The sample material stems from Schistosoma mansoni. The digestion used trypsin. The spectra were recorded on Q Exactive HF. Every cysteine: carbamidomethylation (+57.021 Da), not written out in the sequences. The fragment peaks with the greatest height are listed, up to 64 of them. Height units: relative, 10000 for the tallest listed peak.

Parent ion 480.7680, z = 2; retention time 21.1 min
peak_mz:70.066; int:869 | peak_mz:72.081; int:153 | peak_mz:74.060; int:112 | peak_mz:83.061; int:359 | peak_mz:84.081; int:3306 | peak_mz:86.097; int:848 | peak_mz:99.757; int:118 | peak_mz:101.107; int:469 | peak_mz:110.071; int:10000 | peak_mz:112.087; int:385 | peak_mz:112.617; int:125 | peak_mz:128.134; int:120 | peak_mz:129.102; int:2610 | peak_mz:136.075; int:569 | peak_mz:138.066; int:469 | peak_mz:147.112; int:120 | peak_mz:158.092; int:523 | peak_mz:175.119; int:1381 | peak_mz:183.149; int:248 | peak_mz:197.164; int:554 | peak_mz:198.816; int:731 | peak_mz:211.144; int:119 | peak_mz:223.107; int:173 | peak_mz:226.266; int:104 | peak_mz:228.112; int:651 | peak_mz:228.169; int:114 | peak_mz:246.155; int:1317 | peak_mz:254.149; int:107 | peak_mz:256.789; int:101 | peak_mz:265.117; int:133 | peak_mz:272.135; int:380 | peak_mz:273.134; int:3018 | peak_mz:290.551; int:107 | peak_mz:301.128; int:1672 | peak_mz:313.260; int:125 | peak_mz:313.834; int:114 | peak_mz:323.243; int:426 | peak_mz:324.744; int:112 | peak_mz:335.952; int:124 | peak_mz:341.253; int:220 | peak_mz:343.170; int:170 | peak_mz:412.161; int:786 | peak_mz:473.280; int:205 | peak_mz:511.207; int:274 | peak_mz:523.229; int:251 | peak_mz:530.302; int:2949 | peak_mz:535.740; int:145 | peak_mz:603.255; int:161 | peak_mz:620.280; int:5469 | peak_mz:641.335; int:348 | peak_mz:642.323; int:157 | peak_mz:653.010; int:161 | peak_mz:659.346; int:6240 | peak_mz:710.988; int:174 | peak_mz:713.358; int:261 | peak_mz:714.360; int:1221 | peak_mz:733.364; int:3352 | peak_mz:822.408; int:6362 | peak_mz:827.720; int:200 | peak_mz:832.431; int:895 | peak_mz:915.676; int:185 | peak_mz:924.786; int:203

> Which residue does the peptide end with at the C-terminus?
R (arginine).

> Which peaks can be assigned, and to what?
y1 +R (175.119); y4 +STC (523.229); y5 +P (620.280); y6 +L (733.364); y7 +V (832.431); b2 +KV (228.169); b3 +L (341.253); y1-17 (158.092); y5-17 (603.255); b2-17 (211.144); b3-18 (323.243); a1 (101.107); a3 (313.260); Imm-P (70.066); Imm-V (72.081); Imm-T (74.060); Imm-K-17 (84.081); Imm-L/I (86.097); Imm-R-17 (112.087)

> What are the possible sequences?
  KVLPSTCR, 99%
Further peaks fit a co-eluting peptide: HYEGLANR, charge 2, m/z 480.24; its peaks: b2 (301.128); y4 (473.280); y5 (530.302); y6 (659.346); y7 (822.408)